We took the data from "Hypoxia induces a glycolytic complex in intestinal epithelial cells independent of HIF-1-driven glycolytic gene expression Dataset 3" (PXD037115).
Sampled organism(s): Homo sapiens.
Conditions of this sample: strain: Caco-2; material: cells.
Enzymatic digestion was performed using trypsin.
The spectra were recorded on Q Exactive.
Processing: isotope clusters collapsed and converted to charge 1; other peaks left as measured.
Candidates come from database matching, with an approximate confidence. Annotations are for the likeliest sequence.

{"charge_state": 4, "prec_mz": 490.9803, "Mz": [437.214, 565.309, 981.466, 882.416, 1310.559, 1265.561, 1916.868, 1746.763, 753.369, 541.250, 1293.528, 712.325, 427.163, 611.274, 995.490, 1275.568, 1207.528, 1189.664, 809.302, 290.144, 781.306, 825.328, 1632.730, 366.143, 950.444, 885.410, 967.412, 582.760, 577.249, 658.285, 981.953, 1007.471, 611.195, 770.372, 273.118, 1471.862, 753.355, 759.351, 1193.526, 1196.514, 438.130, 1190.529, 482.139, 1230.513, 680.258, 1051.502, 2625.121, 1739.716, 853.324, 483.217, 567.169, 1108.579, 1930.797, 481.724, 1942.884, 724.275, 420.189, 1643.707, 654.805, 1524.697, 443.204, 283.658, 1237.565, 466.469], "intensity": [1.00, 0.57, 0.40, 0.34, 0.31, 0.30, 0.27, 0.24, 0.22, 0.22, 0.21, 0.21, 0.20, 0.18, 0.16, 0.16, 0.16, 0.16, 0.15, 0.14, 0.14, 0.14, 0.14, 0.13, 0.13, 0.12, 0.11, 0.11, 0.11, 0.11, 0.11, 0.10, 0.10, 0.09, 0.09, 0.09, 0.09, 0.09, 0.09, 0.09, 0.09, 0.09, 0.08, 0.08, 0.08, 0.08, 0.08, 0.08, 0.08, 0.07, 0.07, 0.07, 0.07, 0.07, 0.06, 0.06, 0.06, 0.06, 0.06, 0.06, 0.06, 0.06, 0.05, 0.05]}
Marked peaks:
290.14 → y2+ +DR
437.21 → y3+ +F
565.31 → y4+ +K
753.37 → y6+ +GM
882.42 → y7+ +E
995.49 → y8+ +I
1108.58 → y9+ +I
1275.57 → y10+ +E(ca)
759.35 → y12++ +EL
1632.73 → y13+ +D
1746.76 → y14+ +N
853.32 → b7+
1265.56 → b11+
1524.70 → b13+ +MK
273.12 → y2-NH3+
420.19 → y3-NH3+
1190.53 → b10-H2O+
825.33 → a7+
1237.57 → a11+
Peptide: TLNDELEIIEGMKFDR with a calcium ion in place of two protons (+37.947 Da) (unlocalised)
Probability correct: 0.90
Protein match: 60 kDa heat shock protein, mitochondrial (HSPD1, P10809); Residues: 206-221; Neutral mass: 1959.892 Da